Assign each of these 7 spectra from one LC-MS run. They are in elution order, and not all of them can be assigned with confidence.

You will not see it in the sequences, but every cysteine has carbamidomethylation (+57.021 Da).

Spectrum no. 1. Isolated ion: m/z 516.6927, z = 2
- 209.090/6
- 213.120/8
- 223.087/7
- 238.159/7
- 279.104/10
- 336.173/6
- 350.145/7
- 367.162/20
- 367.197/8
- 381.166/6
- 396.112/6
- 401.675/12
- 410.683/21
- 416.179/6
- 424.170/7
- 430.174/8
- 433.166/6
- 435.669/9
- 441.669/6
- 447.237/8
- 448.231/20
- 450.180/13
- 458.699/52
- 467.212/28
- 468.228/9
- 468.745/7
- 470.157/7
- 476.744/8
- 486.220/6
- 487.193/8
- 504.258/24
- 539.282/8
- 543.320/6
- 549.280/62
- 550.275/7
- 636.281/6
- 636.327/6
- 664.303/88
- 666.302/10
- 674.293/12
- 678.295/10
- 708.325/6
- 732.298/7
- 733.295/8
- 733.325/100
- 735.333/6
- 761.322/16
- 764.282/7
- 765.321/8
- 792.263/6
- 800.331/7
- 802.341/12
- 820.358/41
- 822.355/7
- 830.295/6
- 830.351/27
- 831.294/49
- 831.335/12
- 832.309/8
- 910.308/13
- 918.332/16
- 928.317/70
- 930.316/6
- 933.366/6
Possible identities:
  NSS(ph)DTCLR (almost certain, 98%)
Protein's organism: Homo sapiens
Identified fragments:
- 209.090/6 <none>
- 213.120/8 <none>
- 223.087/7 <none>
- 238.159/7 <none>
- 279.104/10 <none>
- 336.173/6 <none>
- 350.145/7 <none>
- 367.162/20 <y6-H3PO4++>
- 367.197/8 <none>
- 381.166/6 <none>
- 396.112/6 <none>
- 401.675/12 <none>
- 410.683/21 <y7-H3PO4++>
- 416.179/6 <none>
- 424.170/7 <none>
- 430.174/8 <none>
- 433.166/6 <none>
- 435.669/9 <none>
- 441.669/6 <none>
- 447.237/8 <none>
- 448.231/20 <y3>
- 450.180/13 <none>
- 458.699/52 <none>
- 467.212/28 <none>
- 468.228/9 <none>
- 468.745/7 <none>
- 470.157/7 <none>
- 476.744/8 <none>
- 486.220/6 <none>
- 487.193/8 <none>
- 504.258/24 <none>
- 539.282/8 <none>
- 543.320/6 <none>
- 549.280/62 <y4>
- 550.275/7 <none>
- 636.281/6 <none>
- 636.327/6 <none>
- 664.303/88 <y5>
- 666.302/10 <none>
- 674.293/12 <none>
- 678.295/10 <none>
- 708.325/6 <none>
- 732.298/7 <none>
- 733.295/8 <none>
- 733.325/100 <y6-H3PO4>
- 735.333/6 <none>
- 761.322/16 <none>
- 764.282/7 <none>
- 765.321/8 <none>
- 792.263/6 <none>
- 800.331/7 <none>
- 802.341/12 <none>
- 820.358/41 <y7-H3PO4>
- 822.355/7 <none>
- 830.295/6 <none>
- 830.351/27 <none>
- 831.294/49 <y6>
- 831.335/12 <none>
- 832.309/8 <none>
- 910.308/13 <none>
- 918.332/16 <y7>
- 928.317/70 <none>
- 930.316/6 <none>
- 933.366/6 <none>

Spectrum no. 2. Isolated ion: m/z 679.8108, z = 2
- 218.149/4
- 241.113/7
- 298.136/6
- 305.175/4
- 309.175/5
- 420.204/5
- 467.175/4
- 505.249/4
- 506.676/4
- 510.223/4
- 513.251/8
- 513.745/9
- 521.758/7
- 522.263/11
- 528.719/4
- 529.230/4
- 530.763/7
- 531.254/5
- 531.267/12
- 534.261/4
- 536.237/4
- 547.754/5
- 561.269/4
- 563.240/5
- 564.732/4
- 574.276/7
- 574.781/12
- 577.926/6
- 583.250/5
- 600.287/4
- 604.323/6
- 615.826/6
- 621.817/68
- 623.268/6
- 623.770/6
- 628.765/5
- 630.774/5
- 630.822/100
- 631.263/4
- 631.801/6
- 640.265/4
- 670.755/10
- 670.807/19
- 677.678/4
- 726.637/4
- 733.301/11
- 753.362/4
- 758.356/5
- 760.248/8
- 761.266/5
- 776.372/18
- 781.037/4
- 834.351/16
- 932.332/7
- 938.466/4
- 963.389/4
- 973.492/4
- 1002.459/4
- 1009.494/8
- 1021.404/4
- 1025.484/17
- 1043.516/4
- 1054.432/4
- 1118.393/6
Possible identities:
  LSSS(ph)KENLDASK (more likely than not, 80%)
  LSS(ph)SKENLDASK (less likely, 15%)
Localization is not certain.
Protein's organism: Homo sapiens
Identified fragments, assuming the first:
- 218.149/4 <none>
- 241.113/7 <none>
- 298.136/6 <none>
- 305.175/4 <y3>
- 309.175/5 <none>
- 420.204/5 <y4>
- 467.175/4 <none>
- 505.249/4 <none>
- 506.676/4 <none>
- 510.223/4 <none>
- 513.251/8 <none>
- 513.745/9 <none>
- 521.758/7 <none>
- 522.263/11 <none>
- 528.719/4 <none>
- 529.230/4 <none>
- 530.763/7 <y10-H3PO4++>
- 531.254/5 <none>
- 531.267/12 <none>
- 534.261/4 <none>
- 536.237/4 <y9++>
- 547.754/5 <none>
- 561.269/4 <none>
- 563.240/5 <b10++>
- 564.732/4 <none>
- 574.276/7 <y11-H3PO4++>
- 574.781/12 <none>
- 577.926/6 <none>
- 583.250/5 <b5>
- 600.287/4 <none>
- 604.323/6 <none>
- 615.826/6 <none>
- 621.817/68 <none>
- 623.268/6 <y11++>
- 623.770/6 <y11++ M+1>
- 628.765/5 <none>
- 630.774/5 <none>
- 630.822/100 <prec-H3PO4++>
- 631.263/4 <none>
- 631.801/6 <none>
- 640.265/4 <none>
- 670.755/10 <none>
- 670.807/19 <prec-H2O++>
- 677.678/4 <none>
- 726.637/4 <none>
- 733.301/11 <none>
- 753.362/4 <none>
- 758.356/5 <y7-H2O>
- 760.248/8 <none>
- 761.266/5 <none>
- 776.372/18 <y7>
- 781.037/4 <none>
- 834.351/16 <none>
- 932.332/7 <none>
- 938.466/4 <none>
- 963.389/4 <none>
- 973.492/4 <y9-H3PO4>
- 1002.459/4 <none>
- 1009.494/8 <none>
- 1021.404/4 <none>
- 1025.484/17 <none>
- 1043.516/4 <none>
- 1054.432/4 <b9>
- 1118.393/6 <none>

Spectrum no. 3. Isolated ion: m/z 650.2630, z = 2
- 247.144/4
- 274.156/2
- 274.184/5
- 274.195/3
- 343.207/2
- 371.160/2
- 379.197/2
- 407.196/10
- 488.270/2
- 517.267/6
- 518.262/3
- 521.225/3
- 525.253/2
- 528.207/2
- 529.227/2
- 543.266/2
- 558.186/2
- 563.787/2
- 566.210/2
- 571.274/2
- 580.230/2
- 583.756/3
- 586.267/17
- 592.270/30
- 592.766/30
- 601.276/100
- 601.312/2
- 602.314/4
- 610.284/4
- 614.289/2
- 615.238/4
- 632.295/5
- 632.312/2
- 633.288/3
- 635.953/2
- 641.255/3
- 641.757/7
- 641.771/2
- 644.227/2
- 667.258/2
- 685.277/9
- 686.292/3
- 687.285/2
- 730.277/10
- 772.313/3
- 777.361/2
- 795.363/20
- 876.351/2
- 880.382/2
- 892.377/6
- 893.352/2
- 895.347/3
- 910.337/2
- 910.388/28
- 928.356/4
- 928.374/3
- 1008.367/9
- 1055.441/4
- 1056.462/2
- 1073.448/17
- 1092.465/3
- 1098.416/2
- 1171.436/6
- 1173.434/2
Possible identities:
  KYDYDSSS(ph)VR (highly likely, 85%)
  KYDYDSS(ph)SVR (less likely, 10%)
Localization is not certain.
Protein's organism: Homo sapiens
Identified fragments, assuming the first:
- 247.144/4 <none>
- 274.156/2 <b2-H2O>
- 274.184/5 <y2>
- 274.195/3 <none>
- 343.207/2 <y3-H3PO4>
- 371.160/2 <none>
- 379.197/2 <a3>
- 407.196/10 <b3>
- 488.270/2 <none>
- 517.267/6 <y5-H3PO4>
- 518.262/3 <none>
- 521.225/3 <none>
- 525.253/2 <none>
- 528.207/2 <none>
- 529.227/2 <none>
- 543.266/2 <none>
- 558.186/2 <none>
- 563.787/2 <none>
- 566.210/2 <none>
- 571.274/2 <none>
- 580.230/2 <none>
- 583.756/3 <none>
- 586.267/17 <none>
- 592.270/30 <none>
- 592.766/30 <none>
- 601.276/100 <prec-H3PO4++>
- 601.312/2 <none>
- 602.314/4 <none>
- 610.284/4 <none>
- 614.289/2 <none>
- 615.238/4 <y5>
- 632.295/5 <y6-H3PO4>
- 632.312/2 <none>
- 633.288/3 <none>
- 635.953/2 <none>
- 641.255/3 <prec-H2O++>
- 641.757/7 <prec-NH3++>
- 641.771/2 <none>
- 644.227/2 <none>
- 667.258/2 <none>
- 685.277/9 <b5>
- 686.292/3 <none>
- 687.285/2 <none>
- 730.277/10 <y6>
- 772.313/3 <b6>
- 777.361/2 <none>
- 795.363/20 <y7-H3PO4>
- 876.351/2 <none>
- 880.382/2 <none>
- 892.377/6 <none>
- 893.352/2 <y7>
- 895.347/3 <none>
- 910.337/2 <none>
- 910.388/28 <y8-H3PO4>
- 928.356/4 <none>
- 928.374/3 <b8-H3PO4>
- 1008.367/9 <y8>
- 1055.441/4 <none>
- 1056.462/2 <none>
- 1073.448/17 <y9-H3PO4>
- 1092.465/3 <none>
- 1098.416/2 <none>
- 1171.436/6 <y9>
- 1173.434/2 <none>

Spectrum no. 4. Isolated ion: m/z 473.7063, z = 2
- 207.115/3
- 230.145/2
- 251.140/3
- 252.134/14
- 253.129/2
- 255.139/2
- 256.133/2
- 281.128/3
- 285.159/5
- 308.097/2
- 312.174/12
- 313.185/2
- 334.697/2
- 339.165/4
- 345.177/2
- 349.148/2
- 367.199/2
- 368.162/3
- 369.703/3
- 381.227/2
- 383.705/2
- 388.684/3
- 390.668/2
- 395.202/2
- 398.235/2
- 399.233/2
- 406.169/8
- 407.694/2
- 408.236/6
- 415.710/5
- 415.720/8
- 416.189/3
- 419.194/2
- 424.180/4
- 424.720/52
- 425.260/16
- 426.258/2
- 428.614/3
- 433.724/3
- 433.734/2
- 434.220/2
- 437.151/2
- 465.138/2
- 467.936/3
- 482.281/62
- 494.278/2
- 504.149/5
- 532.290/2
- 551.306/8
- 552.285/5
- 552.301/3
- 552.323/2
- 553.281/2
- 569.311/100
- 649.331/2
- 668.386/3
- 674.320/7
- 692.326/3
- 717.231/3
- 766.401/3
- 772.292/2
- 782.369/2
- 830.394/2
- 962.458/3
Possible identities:
  (pyro)-QS(ph)VSGLHR (almost certain, 99%)
Protein's organism: Homo sapiens
Identified fragments:
- 207.115/3 <none>
- 230.145/2 <none>
- 251.140/3 <none>
- 252.134/14 <none>
- 253.129/2 <none>
- 255.139/2 <none>
- 256.133/2 <none>
- 281.128/3 <none>
- 285.159/5 <y5++>
- 308.097/2 <none>
- 312.174/12 <y2>
- 313.185/2 <none>
- 334.697/2 <y6++>
- 339.165/4 <none>
- 345.177/2 <none>
- 349.148/2 <none>
- 367.199/2 <none>
- 368.162/3 <none>
- 369.703/3 <none>
- 381.227/2 <none>
- 383.705/2 <none>
- 388.684/3 <none>
- 390.668/2 <none>
- 395.202/2 <internal SGLH>
- 398.235/2 <none>
- 399.233/2 <none>
- 406.169/8 <none>
- 407.694/2 <none>
- 408.236/6 <y3-NH3>
- 415.710/5 <none>
- 415.720/8 <none>
- 416.189/3 <none>
- 419.194/2 <none>
- 424.180/4 <b5-H3PO4>
- 424.720/52 <prec-H3PO4++>
- 425.260/16 <y3>
- 426.258/2 <none>
- 428.614/3 <none>
- 433.724/3 <none>
- 433.734/2 <none>
- 434.220/2 <none>
- 437.151/2 <none>
- 465.138/2 <b4>
- 467.936/3 <none>
- 482.281/62 <y4>
- 494.278/2 <none>
- 504.149/5 <b5-H2O>
- 532.290/2 <none>
- 551.306/8 <y5-H2O>
- 552.285/5 <y5-NH3>
- 552.301/3 <none>
- 552.323/2 <none>
- 553.281/2 <none>
- 569.311/100 <y5>
- 649.331/2 <none>
- 668.386/3 <y6>
- 674.320/7 <b7-H3PO4>
- 692.326/3 <none>
- 717.231/3 <none>
- 766.401/3 <none>
- 772.292/2 <b7>
- 782.369/2 <none>
- 830.394/2 <none>
- 962.458/3 <none>

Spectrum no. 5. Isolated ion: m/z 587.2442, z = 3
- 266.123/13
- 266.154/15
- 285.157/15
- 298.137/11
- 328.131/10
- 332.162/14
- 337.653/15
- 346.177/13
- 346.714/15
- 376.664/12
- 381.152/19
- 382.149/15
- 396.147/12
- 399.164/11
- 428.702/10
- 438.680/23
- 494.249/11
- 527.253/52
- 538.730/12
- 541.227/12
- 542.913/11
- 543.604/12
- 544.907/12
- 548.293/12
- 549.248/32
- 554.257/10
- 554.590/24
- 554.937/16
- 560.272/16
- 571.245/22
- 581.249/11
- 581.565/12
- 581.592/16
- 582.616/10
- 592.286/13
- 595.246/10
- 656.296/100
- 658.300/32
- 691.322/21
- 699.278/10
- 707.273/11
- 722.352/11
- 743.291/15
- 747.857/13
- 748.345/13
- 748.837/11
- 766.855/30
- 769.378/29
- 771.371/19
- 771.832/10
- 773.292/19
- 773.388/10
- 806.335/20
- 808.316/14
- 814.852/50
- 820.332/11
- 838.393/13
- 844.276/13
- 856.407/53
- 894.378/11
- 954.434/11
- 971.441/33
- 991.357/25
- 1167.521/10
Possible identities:
  MSKS(ph)QFDSLEDHQK (almost certain, 98%)
Protein's organism: Homo sapiens
Identified fragments:
- 266.123/13 <internal HQ>
- 266.154/15 <none>
- 285.157/15 <none>
- 298.137/11 <none>
- 328.131/10 <none>
- 332.162/14 <none>
- 337.653/15 <none>
- 346.177/13 <none>
- 346.714/15 <none>
- 376.664/12 <none>
- 381.152/19 <internal DHQ>
- 382.149/15 <none>
- 396.147/12 <none>
- 399.164/11 <none>
- 428.702/10 <none>
- 438.680/23 <none>
- 494.249/11 <none>
- 527.253/52 <y4>
- 538.730/12 <none>
- 541.227/12 <none>
- 542.913/11 <none>
- 543.604/12 <none>
- 544.907/12 <none>
- 548.293/12 <none>
- 549.248/32 <none>
- 554.257/10 <none>
- 554.590/24 <prec-H3PO4+++>
- 554.937/16 <none>
- 560.272/16 <none>
- 571.245/22 <none>
- 581.249/11 <prec-H2O+++>
- 581.565/12 <prec-NH3+++>
- 581.592/16 <none>
- 582.616/10 <none>
- 592.286/13 <none>
- 595.246/10 <none>
- 656.296/100 <y5>
- 658.300/32 <y11-H3PO4++>
- 691.322/21 <b6-H3PO4>
- 699.278/10 <none>
- 707.273/11 <none>
- 722.352/11 <y12-H3PO4++>
- 743.291/15 <b12++>
- 747.857/13 <none>
- 748.345/13 <none>
- 748.837/11 <none>
- 766.855/30 <none>
- 769.378/29 <y6>
- 771.371/19 <none>
- 771.832/10 <none>
- 773.292/19 <none>
- 773.388/10 <none>
- 806.335/20 <b7-H3PO4>
- 808.316/14 <none>
- 814.852/50 <y13++>
- 820.332/11 <none>
- 838.393/13 <y7-H2O>
- 844.276/13 <none>
- 856.407/53 <y7>
- 894.378/11 <none>
- 954.434/11 <none>
- 971.441/33 <y8>
- 991.357/25 <b8>
- 1167.521/10 <none>

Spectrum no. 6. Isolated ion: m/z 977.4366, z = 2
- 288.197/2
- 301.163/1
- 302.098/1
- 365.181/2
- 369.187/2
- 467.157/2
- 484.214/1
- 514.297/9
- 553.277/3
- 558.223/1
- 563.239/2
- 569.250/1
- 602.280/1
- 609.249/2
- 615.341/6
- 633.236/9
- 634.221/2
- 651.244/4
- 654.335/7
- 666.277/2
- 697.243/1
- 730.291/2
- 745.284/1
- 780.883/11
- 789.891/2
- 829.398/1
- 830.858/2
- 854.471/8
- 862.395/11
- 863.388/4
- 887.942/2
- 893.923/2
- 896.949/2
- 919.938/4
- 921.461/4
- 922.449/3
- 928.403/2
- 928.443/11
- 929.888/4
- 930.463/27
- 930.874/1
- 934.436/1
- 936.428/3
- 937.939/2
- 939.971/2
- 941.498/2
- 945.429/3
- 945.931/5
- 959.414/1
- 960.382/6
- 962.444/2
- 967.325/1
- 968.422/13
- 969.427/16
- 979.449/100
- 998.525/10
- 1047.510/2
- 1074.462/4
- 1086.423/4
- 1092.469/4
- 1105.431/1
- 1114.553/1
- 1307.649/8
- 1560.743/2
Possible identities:
  EERS(ph)PQTLAPVGEDAM(ox)K (more likely than not, 65%)
  EERSPQT(ph)LAPVGEDAM(ox)K (less likely, 20%)
Localization is not certain.
Protein's organism: Homo sapiens
Identified fragments, assuming the first:
- 288.197/2 <none>
- 301.163/1 <none>
- 302.098/1 <none>
- 365.181/2 <y3>
- 369.187/2 <none>
- 467.157/2 <none>
- 484.214/1 <b4-H3PO4>
- 514.297/9 <none>
- 553.277/3 <none>
- 558.223/1 <none>
- 563.239/2 <none>
- 569.250/1 <none>
- 602.280/1 <none>
- 609.249/2 <y5>
- 615.341/6 <none>
- 633.236/9 <none>
- 634.221/2 <none>
- 651.244/4 <none>
- 654.335/7 <none>
- 666.277/2 <y6>
- 697.243/1 <none>
- 730.291/2 <none>
- 745.284/1 <none>
- 780.883/11 <none>
- 789.891/2 <none>
- 829.398/1 <none>
- 830.858/2 <b15++>
- 854.471/8 <none>
- 862.395/11 <y8>
- 863.388/4 <none>
- 887.942/2 <none>
- 893.923/2 <none>
- 896.949/2 <none>
- 919.938/4 <none>
- 921.461/4 <none>
- 922.449/3 <none>
- 928.403/2 <none>
- 928.443/11 <prec-H3PO4++>
- 929.888/4 <none>
- 930.463/27 <none>
- 930.874/1 <none>
- 934.436/1 <none>
- 936.428/3 <none>
- 937.939/2 <none>
- 939.971/2 <none>
- 941.498/2 <none>
- 945.429/3 <prec-CH4SO++>
- 945.931/5 <prec-CH4SO++ M+1>
- 959.414/1 <none>
- 960.382/6 <none>
- 962.444/2 <none>
- 967.325/1 <none>
- 968.422/13 <prec-H2O++>
- 969.427/16 <none>
- 979.449/100 <none>
- 998.525/10 <none>
- 1047.510/2 <none>
- 1074.462/4 <b9-H2O>
- 1086.423/4 <none>
- 1092.469/4 <b9>
- 1105.431/1 <none>
- 1114.553/1 <none>
- 1307.649/8 <none>
- 1560.743/2 <none>

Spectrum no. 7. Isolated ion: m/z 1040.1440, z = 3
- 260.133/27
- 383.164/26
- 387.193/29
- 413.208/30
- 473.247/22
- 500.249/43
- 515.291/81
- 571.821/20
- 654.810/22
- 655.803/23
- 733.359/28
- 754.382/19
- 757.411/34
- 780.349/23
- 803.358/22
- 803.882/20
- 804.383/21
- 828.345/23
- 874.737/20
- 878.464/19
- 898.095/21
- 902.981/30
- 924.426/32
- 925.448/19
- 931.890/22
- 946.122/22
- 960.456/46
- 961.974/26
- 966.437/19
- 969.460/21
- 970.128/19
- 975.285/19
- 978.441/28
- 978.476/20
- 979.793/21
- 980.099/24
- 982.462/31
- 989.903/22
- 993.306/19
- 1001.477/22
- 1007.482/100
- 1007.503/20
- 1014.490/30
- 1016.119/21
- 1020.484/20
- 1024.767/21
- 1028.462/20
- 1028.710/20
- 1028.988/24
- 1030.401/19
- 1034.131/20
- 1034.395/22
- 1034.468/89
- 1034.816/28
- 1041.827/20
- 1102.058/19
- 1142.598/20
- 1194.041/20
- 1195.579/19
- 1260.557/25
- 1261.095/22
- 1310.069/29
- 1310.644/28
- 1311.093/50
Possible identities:
  NAGSAVTMSDEHANKPAES(ph)PTSVLEKPDR (about even, 55%)
  NAGSAVTMSDEHANKPAESPTS(ph)VLEKPDR (less likely, 20%)
  NAGSAVTMSDEHANKPAESPT(ph)SVLEKPDR (less likely, 10%)
Localization is not certain.
Protein's organism: Homo sapiens
Identified fragments, assuming the first:
- 260.133/27 <none>
- 383.164/26 <b5-H2O>
- 387.193/29 <y3>
- 413.208/30 <none>
- 473.247/22 <none>
- 500.249/43 <b6>
- 515.291/81 <y4>
- 571.821/20 <none>
- 654.810/22 <y11++>
- 655.803/23 <none>
- 733.359/28 <none>
- 754.382/19 <y14-H3PO4++>
- 757.411/34 <y6>
- 780.349/23 <none>
- 803.358/22 <none>
- 803.882/20 <none>
- 804.383/21 <none>
- 828.345/23 <none>
- 874.737/20 <none>
- 878.464/19 <none>
- 898.095/21 <none>
- 902.981/30 <none>
- 924.426/32 <y16++>
- 925.448/19 <none>
- 931.890/22 <none>
- 946.122/22 <none>
- 960.456/46 <none>
- 961.974/26 <none>
- 966.437/19 <none>
- 969.460/21 <none>
- 970.128/19 <none>
- 975.285/19 <none>
- 978.441/28 <y27+++>
- 978.476/20 <none>
- 979.793/21 <none>
- 980.099/24 <none>
- 982.462/31 <none>
- 989.903/22 <none>
- 993.306/19 <none>
- 1001.477/22 <none>
- 1007.482/100 <prec-H3PO4+++>
- 1007.503/20 <none>
- 1014.490/30 <none>
- 1016.119/21 <none>
- 1020.484/20 <none>
- 1024.767/21 <none>
- 1028.462/20 <none>
- 1028.710/20 <none>
- 1028.988/24 <none>
- 1030.401/19 <none>
- 1034.131/20 <prec-H2O+++>
- 1034.395/22 <none>
- 1034.468/89 <prec-NH3+++>
- 1034.816/28 <none>
- 1041.827/20 <none>
- 1102.058/19 <none>
- 1142.598/20 <none>
- 1194.041/20 <y21++>
- 1195.579/19 <none>
- 1260.557/25 <none>
- 1261.095/22 <y23-H3PO4++>
- 1310.069/29 <y23++>
- 1310.644/28 <y24-H3PO4++>
- 1311.093/50 <none>

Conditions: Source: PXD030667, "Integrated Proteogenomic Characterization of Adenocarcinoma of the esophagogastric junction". Organism: Homo sapiens. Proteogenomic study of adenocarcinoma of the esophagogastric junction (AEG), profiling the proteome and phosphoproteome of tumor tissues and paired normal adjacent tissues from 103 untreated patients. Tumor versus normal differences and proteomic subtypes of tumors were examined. Enzyme: trypsin. Tandem mass spectra were obtained on autoflex.